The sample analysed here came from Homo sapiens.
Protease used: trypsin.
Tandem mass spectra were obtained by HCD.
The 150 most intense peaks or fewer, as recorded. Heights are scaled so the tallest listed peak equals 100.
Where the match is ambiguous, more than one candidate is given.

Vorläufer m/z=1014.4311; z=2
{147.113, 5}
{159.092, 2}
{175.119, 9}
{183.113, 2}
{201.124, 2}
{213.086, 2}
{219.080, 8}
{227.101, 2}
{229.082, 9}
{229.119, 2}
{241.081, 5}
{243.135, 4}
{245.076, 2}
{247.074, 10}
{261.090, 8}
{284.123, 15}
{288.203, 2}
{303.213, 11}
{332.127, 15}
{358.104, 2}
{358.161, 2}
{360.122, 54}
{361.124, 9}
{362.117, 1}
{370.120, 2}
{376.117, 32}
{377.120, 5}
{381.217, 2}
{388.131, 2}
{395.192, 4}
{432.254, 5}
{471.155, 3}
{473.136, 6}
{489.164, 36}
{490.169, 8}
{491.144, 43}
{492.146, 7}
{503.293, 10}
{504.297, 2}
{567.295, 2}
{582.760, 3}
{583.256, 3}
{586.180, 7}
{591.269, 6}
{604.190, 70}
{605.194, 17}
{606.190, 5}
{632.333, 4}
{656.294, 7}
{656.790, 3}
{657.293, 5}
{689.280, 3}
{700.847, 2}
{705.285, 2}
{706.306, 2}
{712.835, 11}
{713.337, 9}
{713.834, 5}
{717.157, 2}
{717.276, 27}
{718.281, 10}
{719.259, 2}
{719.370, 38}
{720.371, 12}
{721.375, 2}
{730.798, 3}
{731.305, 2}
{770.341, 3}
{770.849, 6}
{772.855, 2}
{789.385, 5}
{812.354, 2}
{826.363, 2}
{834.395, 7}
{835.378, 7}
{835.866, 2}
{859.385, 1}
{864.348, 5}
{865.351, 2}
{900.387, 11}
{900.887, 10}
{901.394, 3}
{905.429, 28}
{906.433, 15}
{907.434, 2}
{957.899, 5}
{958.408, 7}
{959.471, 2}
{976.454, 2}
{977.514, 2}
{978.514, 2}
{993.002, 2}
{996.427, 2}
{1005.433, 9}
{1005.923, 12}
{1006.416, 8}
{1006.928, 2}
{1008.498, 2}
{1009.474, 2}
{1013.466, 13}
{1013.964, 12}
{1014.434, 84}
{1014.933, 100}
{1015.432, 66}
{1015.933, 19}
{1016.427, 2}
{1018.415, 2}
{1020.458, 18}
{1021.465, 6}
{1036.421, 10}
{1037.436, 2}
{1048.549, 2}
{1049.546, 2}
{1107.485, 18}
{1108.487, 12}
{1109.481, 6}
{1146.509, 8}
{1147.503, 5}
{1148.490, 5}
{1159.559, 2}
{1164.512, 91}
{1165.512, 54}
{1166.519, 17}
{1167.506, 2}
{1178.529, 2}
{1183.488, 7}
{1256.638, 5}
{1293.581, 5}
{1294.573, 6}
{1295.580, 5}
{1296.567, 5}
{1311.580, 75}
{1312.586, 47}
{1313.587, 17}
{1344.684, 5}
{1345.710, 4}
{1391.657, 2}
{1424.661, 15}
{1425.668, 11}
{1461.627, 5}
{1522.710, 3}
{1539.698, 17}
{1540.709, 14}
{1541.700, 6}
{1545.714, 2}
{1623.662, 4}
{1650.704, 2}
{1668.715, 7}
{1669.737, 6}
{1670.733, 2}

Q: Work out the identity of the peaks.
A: y1 147.113, internal DL-CO 201.124, internal DM-CO 219.080, b2 229.082, internal DL 229.119, internal ED 245.076, internal DM 247.074, internal ME 261.090, y2 303.213, a3 332.127, internal DME-H2O 358.104, internal EDL 358.161, b3 360.122, b3 M+1 361.124, internal DME 376.117, internal DME M+1 377.120, y3 432.254, b4-H2O 471.155, b4 489.164, b4 M+1 490.169, internal DMED 491.144, internal DMED M+1 492.146, y4 503.293, y4 M+1 504.297, y11++ 582.760, y11++ M+1 583.256, b5-H2O 586.180, b5 604.190, b5 M+1 605.194, y5 632.333, y12++ 656.294, y12++ M+1 656.790, a6 689.280, y13++ 712.835, y13++ M+1 713.337, y13++ M+2 713.834, b6 717.276, b6 M+1 718.281, y6 719.370, y6 M+1 720.371, y6 M+2 721.375, y14++ 770.341, y15-NH3++ 826.363, y7 834.395, b7 864.348, b7 M+1 865.351, y16++ 900.387, y16++ M+1 900.887, y16++ M+2 901.394, y8 905.429, y8 M+1 906.433, y8 M+2 907.434, y17++ 957.899, y17++ M+1 958.408, precursor-H2O++ 1005.433, y9 1020.458, y9 M+1 1021.465, y10 1107.485, y10 M+1 1108.487, y10 M+2 1109.481, y11-H2O 1146.509, y11-H2O M+1 1147.503, y11 1164.512, y11 M+1 1165.512, y11 M+2 1166.519, y12-H2O 1293.581, y12-H2O M+1 1294.573, y12-H2O M+2 1295.580, y12 1311.580, y12 M+1 1312.586, y12 M+2 1313.587, y13 1424.661, y13 M+1 1425.668, y14 1539.698, y14 M+1 1540.709, y14 M+2 1541.700, y15-H2O 1650.704, y15 1668.715

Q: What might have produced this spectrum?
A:
- [Acetyl]-ADMEDLFGSDADSEAERK, 99%

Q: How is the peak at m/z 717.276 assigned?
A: m/z 717.276, ion b6, the first 6 residues (ADMEDL), charge 1+.